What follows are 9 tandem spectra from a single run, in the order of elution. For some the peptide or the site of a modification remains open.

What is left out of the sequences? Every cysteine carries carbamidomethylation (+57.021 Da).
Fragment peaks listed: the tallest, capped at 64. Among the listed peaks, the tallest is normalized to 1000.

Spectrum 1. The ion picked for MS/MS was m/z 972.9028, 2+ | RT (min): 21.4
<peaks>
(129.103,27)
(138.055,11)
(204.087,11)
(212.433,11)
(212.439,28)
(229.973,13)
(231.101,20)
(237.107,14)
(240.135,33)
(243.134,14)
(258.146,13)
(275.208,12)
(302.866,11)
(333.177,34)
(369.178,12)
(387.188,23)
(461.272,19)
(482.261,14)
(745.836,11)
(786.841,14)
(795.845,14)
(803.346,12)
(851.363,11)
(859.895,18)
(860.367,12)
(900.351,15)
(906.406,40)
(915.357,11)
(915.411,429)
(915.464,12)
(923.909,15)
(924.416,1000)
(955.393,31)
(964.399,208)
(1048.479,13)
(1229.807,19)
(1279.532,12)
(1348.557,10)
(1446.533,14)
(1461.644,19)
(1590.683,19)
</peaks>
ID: EKEIS(+79.97)DDEAEEEKGEK
Estimated probability: 90%
Annotation:
129.103 y1-H2O
240.135 b2-H2O
258.146 b2
333.177 y3
369.178 b3-H2O
387.188 b3
461.272 y4
482.261 b4-H2O
923.909 prec-H3PO4^2+
1048.479 y9

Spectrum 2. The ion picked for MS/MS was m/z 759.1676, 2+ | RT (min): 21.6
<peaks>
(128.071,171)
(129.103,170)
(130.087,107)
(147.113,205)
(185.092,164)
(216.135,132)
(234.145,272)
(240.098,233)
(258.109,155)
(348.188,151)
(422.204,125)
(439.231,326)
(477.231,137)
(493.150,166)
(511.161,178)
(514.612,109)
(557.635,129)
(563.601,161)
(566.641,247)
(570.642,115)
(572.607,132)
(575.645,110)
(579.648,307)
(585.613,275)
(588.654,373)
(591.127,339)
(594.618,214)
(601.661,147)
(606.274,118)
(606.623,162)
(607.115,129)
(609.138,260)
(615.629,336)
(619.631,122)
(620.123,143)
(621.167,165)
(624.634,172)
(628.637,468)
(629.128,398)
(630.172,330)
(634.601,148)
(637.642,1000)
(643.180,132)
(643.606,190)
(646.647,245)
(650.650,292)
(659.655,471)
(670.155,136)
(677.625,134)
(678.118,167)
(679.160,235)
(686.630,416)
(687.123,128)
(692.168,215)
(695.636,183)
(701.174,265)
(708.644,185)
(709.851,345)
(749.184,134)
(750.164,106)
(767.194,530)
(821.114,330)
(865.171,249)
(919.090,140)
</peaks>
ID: none found

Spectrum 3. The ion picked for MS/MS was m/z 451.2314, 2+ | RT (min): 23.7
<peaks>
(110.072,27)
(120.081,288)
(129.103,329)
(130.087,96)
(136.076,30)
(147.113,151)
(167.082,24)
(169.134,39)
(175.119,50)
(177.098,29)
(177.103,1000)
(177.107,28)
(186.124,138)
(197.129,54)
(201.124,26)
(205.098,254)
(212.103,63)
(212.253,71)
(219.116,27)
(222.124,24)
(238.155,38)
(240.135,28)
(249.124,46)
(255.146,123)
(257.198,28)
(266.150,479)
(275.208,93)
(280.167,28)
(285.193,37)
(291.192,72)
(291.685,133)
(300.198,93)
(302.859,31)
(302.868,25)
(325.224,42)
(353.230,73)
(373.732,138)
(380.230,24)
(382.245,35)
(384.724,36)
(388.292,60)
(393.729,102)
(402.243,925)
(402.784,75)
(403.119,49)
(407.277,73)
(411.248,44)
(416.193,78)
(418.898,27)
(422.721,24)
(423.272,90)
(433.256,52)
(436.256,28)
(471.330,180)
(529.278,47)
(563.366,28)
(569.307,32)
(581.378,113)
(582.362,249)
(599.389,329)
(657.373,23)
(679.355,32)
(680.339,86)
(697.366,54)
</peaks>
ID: GFQT(+79.97)LKK
Estimated probability: 98%
Annotation:
120.081 imm. F
129.103 y1-H2O
130.087 y1-NH3
147.113 y1
177.103 a2
205.098 b2
257.198 y2-H2O
275.208 y2
300.198 y5-H3PO4^2+
373.732 y6-H3PO4^2+
388.292 y3
402.243 prec-H3PO4^2+
416.193 b4-H3PO4
422.721 y6^2+
471.330 y4-H3PO4
529.278 b5-H3PO4
569.307 y4
599.389 y5-H3PO4
657.373 b6-H3PO4
679.355 y5-H2O
680.339 y5-NH3
697.366 y5

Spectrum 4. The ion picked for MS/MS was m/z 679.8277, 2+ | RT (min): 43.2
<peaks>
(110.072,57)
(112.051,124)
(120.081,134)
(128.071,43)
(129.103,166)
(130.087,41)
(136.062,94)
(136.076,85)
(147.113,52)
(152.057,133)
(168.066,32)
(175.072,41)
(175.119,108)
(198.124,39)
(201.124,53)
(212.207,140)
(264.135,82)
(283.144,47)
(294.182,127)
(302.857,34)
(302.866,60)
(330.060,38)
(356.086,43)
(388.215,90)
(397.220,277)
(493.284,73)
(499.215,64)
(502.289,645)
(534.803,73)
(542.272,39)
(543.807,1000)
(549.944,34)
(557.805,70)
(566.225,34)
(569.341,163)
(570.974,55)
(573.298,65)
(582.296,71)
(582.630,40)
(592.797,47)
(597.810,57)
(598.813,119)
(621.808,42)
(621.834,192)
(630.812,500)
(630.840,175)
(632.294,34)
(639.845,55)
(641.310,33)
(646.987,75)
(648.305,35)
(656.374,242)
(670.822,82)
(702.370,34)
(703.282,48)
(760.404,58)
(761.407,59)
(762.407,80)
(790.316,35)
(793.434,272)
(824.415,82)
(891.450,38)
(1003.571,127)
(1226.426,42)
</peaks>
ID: SST(+79.97)PLHSPSPIR
Estimated probability: 99%
Annotation:
110.072 imm. H
175.072 b2
175.119 y1
356.086 b3
388.215 y7-H2O^2+
397.220 y7^2+
493.284 y9-H2O^2+
502.289 y9^2+
543.807 y10-H3PO4^2+
566.225 b5
569.341 y5
592.797 y10^2+
630.840 prec-H3PO4^2+
656.374 y6
670.822 prec-H2O^2+
703.282 b6
790.316 b7
793.434 y7
1003.571 y9

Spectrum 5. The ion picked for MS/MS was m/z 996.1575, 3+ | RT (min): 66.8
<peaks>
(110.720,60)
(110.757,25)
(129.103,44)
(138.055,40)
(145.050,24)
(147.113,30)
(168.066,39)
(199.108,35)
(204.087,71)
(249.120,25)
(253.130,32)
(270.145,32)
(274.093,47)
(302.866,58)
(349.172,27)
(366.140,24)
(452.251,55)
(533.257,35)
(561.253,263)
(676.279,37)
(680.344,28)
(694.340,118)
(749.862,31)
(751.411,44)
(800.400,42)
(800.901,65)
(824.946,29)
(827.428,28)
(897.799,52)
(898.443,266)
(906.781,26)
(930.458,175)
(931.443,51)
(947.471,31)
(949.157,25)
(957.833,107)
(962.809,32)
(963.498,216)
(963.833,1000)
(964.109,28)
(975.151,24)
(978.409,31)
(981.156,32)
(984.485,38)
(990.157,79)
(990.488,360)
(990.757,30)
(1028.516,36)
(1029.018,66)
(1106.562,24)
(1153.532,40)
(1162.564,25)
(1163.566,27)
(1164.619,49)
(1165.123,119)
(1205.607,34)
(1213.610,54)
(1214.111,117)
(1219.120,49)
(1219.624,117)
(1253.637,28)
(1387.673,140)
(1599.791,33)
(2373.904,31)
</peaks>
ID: none found

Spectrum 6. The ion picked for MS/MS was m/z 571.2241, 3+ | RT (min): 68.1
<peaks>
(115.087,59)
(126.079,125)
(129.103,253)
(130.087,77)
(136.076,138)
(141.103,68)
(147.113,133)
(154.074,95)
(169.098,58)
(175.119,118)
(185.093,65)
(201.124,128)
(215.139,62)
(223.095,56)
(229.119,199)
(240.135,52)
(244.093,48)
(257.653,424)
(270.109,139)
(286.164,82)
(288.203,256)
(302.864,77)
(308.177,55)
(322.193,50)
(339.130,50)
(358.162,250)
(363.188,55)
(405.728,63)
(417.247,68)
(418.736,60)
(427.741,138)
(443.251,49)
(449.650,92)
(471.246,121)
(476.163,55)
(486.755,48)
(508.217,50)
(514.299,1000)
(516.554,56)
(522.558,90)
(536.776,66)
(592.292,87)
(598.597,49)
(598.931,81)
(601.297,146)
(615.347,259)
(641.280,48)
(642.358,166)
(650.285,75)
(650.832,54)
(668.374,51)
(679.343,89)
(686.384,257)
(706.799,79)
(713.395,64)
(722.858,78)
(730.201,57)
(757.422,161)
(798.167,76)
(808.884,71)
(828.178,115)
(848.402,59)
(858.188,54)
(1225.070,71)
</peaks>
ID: none found

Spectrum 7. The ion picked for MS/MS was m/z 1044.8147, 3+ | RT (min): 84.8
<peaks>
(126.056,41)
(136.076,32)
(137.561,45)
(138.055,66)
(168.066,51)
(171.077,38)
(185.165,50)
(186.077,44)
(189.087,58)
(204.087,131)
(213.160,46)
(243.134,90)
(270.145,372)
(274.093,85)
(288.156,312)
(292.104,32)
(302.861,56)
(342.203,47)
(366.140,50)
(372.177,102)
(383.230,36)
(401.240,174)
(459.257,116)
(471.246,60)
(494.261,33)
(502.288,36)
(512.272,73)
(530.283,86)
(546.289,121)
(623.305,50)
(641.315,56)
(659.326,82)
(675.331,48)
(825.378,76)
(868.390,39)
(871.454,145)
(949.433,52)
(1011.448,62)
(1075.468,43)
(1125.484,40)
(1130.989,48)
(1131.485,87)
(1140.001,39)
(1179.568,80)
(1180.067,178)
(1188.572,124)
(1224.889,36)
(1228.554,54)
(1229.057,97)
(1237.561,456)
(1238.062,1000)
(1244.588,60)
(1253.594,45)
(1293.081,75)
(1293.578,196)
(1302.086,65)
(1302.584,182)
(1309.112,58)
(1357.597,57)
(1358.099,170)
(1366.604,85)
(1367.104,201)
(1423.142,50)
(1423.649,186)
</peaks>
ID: STVLEEPVQEDATQETHISS(+79.97)PVESPSQK
Estimated probability: 55%
Other possibilities: STVLEEPVQEDATQETHIS(+79.97)SPVESPSQK - 30%
Annotation (top candidate):
171.077 b2-H2O
185.165 internal VL-CO
189.087 b2
213.160 internal VL
243.134 internal LE
270.145 b3-H2O
288.156 b3
342.203 internal VLE
372.177 internal LEE
383.230 b4-H2O
401.240 b4
459.257 y4
471.246 internal VLEE
502.288 a5
512.272 b5-H2O
530.283 b5
546.289 y5
641.315 b6-H2O
659.326 b6
675.331 y6
871.454 y8
1075.468 y19^2+
1125.484 y10
1130.989 y20-NH3^2+
1131.485 y20-NH3^2+ isotope
1188.572 y22-H3PO4^2+
1228.554 y22-H2O^2+
1229.057 y22-NH3^2+
1237.561 y22^2+
1238.062 y22^2+ isotope
1293.081 y23-H2O^2+
1293.578 y23-NH3^2+
1302.086 y23^2+
1302.584 y23^2+ isotope
1358.099 y24-NH3^2+
1366.604 y24^2+
1367.104 y24^2+ isotope
1423.142 y25^2+

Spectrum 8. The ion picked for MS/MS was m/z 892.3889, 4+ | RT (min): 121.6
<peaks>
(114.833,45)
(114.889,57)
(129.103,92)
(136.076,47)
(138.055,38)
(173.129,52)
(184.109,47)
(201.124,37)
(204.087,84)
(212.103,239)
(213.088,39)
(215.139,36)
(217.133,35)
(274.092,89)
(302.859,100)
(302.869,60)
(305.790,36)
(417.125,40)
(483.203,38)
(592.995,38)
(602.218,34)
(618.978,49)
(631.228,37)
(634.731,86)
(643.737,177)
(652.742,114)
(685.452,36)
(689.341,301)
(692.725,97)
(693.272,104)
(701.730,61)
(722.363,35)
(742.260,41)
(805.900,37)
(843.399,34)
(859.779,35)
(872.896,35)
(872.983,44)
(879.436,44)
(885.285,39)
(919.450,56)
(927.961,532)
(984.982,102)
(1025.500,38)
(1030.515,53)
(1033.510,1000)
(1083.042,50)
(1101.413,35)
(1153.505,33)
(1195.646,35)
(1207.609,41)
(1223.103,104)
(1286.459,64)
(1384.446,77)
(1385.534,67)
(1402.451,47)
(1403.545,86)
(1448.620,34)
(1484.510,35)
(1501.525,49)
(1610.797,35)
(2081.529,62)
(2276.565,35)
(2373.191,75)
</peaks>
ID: GDEDTKDDS(+79.97)EETVPNPFSQLTDQELEEYKK
Estimated probability: 60%
Other possibilities: GDEDT(+79.97)KDDSEETVPNPFSQLTDQELEEYKK - 30%
Annotation (top candidate):
129.103 y1-H2O
136.076 imm. Y
173.129 internal TV-CO
184.109 internal PN-CO
201.124 internal TV
212.103 internal PN
215.139 internal LT
417.125 b4
602.218 b11-H3PO4^2+
618.978 y15^3+
652.742 b12-H3PO4^2+
689.341 y17^3+
692.725 b12-H2O^2+
701.730 b12^2+
722.363 y18^3+
742.260 b13-H2O^2+
805.900 y13^2+
879.436 y14^2+
919.450 y15-NH3^2+
927.961 y15^2+
984.982 y16^2+
1033.510 y17^2+
1083.042 y18^2+
1384.446 b12-H2O
1402.451 b12
1403.545 b13-H3PO4
1484.510 b13-NH3
1501.525 b13
1610.797 y13

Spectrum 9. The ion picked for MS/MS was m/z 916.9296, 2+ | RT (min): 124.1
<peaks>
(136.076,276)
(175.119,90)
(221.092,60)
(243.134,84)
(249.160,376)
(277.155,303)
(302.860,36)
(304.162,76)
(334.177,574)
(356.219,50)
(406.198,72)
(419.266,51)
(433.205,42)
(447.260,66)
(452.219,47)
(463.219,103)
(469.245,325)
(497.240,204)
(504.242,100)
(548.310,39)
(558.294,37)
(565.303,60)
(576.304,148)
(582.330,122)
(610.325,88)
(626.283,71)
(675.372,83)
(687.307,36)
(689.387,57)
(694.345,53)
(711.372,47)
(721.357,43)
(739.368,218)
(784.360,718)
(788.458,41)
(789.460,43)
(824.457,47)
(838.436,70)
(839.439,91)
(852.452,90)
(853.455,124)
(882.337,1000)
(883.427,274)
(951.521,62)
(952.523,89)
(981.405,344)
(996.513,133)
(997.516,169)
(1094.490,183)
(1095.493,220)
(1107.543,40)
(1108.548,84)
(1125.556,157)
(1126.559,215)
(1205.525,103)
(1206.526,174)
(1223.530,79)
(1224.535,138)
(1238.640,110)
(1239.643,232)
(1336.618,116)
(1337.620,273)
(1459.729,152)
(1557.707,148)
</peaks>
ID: no peptide assigned

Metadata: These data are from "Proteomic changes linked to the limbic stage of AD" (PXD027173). Sampled organism(s): Homo sapiens. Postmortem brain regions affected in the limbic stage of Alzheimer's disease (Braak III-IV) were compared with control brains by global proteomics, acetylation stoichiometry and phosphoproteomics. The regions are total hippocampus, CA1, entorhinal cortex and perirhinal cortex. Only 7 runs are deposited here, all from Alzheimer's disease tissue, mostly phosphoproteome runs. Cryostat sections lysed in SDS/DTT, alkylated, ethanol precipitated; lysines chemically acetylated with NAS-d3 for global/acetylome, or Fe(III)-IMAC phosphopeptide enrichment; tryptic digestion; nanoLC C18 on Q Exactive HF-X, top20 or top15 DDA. Sample details: material: brain tissue, entorhinal cortex; clinical group: Alzheimer's disease (Braak stage III-IV); extract: Fe(III)-IMAC phosphopeptide enrichment. Digestion enzyme: trypsin. Method used for fragmentation: HCD.